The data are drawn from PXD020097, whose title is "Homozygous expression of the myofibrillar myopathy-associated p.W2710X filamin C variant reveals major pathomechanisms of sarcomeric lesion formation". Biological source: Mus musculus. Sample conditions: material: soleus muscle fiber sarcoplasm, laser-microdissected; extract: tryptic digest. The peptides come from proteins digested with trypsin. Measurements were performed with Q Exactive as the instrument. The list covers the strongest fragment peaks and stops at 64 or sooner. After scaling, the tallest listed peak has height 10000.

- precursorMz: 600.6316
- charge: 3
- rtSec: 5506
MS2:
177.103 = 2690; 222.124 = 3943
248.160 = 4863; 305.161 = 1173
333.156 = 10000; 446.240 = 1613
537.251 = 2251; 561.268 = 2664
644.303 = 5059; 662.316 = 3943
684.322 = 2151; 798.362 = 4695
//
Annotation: 248.160 -> y2 +TK | 537.251 -> y5 +SSD | 684.322 -> y6 +F | 798.362 -> y7 +N | 333.156 -> b2 +(cam)-FQ | 446.240 -> b3 +L | 561.268 -> b4 +D | 662.316 -> b5 +T | 644.303 -> b5-H2O | 177.103 -> a1 | 305.161 -> a2
Top hit: (cam)-FQLDTVLQNFSSDTK (moderate, 75%) or other (very weak, 25%)